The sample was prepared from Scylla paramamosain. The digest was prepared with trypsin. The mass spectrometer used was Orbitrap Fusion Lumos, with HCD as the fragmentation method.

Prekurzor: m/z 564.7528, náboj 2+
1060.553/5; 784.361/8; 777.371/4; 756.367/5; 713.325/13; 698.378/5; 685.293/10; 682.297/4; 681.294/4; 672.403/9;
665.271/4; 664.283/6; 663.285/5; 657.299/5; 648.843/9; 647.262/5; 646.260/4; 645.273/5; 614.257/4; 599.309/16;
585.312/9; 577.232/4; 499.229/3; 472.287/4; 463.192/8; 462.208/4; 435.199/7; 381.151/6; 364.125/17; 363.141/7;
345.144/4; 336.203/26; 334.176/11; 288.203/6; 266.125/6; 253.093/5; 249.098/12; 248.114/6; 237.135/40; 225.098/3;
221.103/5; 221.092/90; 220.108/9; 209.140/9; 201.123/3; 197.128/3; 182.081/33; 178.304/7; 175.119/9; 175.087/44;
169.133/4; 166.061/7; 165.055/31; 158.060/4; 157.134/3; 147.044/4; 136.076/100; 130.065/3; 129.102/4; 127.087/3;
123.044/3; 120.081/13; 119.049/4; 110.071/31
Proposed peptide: VHVFDDAYY
Estimated confidence: firm, 98%
Monoisotopic mass: 1127.4924 Da | Precursor mass error: -1.2 ppm | Share of listed intensity explained: 38% | Cleavages seen: 5 of 8 | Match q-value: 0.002 | Source protein: Eukaryotic translation initiation factor 3 subunit I (O3P69_009502, A0AAW0SVH6) | Neutral mass: 1127.491 Da
Peaks accounted for:
mz,ion
110.071,immonium H
120.081,immonium F
136.076,immonium Y
182.081,y1
209.140,a2
237.135,b2
336.203,b3
345.144,y2
499.229,internal HVFD
713.325,b6
756.367,a7
784.361,b7